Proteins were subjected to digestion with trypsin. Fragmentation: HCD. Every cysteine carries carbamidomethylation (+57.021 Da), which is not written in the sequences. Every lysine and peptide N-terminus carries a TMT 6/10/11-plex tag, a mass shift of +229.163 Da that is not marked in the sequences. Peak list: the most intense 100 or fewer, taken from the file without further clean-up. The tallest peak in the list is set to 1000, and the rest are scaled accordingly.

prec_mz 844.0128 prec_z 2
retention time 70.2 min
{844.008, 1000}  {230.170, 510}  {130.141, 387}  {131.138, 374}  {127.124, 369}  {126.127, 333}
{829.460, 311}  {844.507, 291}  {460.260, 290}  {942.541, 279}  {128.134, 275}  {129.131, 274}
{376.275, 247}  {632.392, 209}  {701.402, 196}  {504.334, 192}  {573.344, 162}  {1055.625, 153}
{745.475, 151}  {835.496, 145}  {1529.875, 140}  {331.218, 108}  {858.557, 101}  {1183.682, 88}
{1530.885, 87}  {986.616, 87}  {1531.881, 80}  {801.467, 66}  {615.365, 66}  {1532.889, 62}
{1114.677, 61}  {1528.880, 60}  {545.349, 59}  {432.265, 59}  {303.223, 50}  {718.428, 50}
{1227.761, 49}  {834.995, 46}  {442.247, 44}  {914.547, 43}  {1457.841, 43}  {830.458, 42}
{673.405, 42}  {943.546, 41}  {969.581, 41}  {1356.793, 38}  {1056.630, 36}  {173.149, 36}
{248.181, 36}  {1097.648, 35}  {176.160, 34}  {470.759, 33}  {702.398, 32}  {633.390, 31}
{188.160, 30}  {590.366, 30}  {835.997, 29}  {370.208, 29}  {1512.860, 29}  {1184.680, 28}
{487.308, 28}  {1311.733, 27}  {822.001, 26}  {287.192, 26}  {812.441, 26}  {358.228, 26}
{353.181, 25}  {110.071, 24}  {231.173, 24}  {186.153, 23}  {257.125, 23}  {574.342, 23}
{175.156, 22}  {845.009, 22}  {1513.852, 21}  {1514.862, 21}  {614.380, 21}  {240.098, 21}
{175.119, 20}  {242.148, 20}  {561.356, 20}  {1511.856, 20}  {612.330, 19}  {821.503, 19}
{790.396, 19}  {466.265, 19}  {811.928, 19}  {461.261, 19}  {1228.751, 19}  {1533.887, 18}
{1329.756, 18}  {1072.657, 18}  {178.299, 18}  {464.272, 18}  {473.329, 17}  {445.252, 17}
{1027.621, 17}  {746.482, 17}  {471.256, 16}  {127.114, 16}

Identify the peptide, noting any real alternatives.
TELQQLIQQK (prob. 99%)

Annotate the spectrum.
y1 (376.28) | y2 (504.33) | y3 (632.39) | y4 (745.48) | y5 (858.56) | y6 (986.62) | y7 (1114.68) | y8 (1227.76) | y8^2+ (614.38) | y9 (1356.79) | b1 (331.22) | b2 (460.26) | b3 (573.34) | b4 (701.40) | b5 (829.46) | b6 (942.54) | b7 (1055.63) | b8 (1183.68) | b9 (1311.73) | y2-NH3 (487.31) | y3-NH3 (615.37) | y7-NH3 (1097.65) | b2-H2O (442.25) | b5-NH3 (812.44) | a1 (303.22) | a2 (432.27) | a3 (545.35) | a4 (673.41) | a5 (801.47) | a6 (914.55) | precursor-NH3^2+ (835.50) | precursor^2+ (844.01) | LQ internal (242.15) | QQ internal (257.13) | LQQ internal (370.21) | tag ion (230.17) | reporter (126.13) | reporter (127.12) | reporter (128.13) | reporter (129.13) | reporter (130.14) | reporter (131.14) | tag ion 13C (231.17) | b2 13C (461.26) | b3 13C (574.34) | y4 13C (746.48) | b5 13C (830.46) | precursor-NH3^2+ 13C (836.00) | precursor^2+ 13C (844.51) | precursor^2+ 13C2 (845.01) | b6 13C (943.55) | b7 13C (1056.63) | b8 13C (1184.68)

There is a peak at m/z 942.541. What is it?
For m/z 942.541, the assignment is b6: the first 6 residues (TELQQL), charge 1+.

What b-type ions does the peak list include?
b1, b2, b3, b4, b5, b6, b7, b8 and b9.

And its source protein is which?
Phosphoinositide 3-kinase regulatory subunit 4 (PIK3R4, Q99570, Homo sapiens), residues 942 to 951; number of other genes with the same peptide: 1.

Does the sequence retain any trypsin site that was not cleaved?
It has none.